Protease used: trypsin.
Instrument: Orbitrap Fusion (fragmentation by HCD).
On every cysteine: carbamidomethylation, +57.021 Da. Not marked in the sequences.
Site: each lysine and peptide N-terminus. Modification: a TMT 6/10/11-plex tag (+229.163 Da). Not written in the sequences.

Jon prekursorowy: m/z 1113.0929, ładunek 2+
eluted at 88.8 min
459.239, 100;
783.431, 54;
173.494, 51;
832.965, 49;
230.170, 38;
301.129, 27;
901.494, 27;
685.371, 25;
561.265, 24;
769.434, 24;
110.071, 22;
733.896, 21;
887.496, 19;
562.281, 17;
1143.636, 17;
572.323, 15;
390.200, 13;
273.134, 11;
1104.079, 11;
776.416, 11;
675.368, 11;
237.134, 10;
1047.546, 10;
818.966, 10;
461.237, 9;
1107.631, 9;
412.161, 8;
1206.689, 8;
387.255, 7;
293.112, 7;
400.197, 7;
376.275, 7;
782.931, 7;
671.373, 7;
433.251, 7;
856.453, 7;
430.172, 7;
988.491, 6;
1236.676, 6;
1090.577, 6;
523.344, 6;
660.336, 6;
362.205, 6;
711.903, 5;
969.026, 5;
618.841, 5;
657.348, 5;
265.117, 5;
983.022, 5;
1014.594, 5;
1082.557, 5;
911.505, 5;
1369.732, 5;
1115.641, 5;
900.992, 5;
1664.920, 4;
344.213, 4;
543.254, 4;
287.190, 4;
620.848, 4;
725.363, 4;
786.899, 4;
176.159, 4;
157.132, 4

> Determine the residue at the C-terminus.
Residue: leucine or isoleucine (L/I).

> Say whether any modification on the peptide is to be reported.
Modifications to report: none.

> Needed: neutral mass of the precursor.
2224.171 Da, found by subtracting 1.00728 from the m/z and multiplying the difference by 2.

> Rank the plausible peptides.
GGDPTKEPEPVVHYEI, 99%

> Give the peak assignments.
{"459.239": "b3", "783.431": "b11²⁺", "832.965": "b12²⁺", "230.170": "tag ion", "301.129": "int. HY", "901.494": "b13²⁺", "685.371": "b9²⁺", "561.265": "y4", "110.071": "H immonium", "733.896": "b10²⁺", "1143.636": "b7", "273.134": "int. HY-CO", "1104.079": "p-H2O²⁺", "776.416": "y11-NH3²⁺", "237.134": "int. VH", "1047.546": "b15²⁺", "412.161": "int. HYE-H2O", "293.112": "int. YE", "400.197": "int. VHY", "433.251": "int. PVVH", "856.453": "y7", "430.172": "int. HYE", "660.336": "y5", "265.117": "int. YE-CO", "983.022": "b14²⁺", "1014.594": "b6", "1082.557": "y9", "911.505": "int. PTKEPE", "1369.732": "b9", "1115.641": "a7", "1664.920": "b12", "344.213": "b2", "543.254": "y4-H2O", "287.190": "b1", "620.848": "b8²⁺", "725.363": "int. PVVHYE"}

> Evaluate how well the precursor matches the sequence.
The theoretical value, m/z 1113.0963, yields a relative error of -3.1 ppm.

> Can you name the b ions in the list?
b1, b2, b3, b6, b7, b8, b9, b10, b11, b12, b13, b14 and b15.

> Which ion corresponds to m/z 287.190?
m/z 287.190 represents b1, namely the first residue (G), charge 1+.

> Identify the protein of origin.
NADH dehydrogenase [ubiquinone] 1 beta subcomplex subunit 8, mitochondrial (NDUFB8, F1RWL7), residues 171 to 186; number of other genes with the same peptide: 1.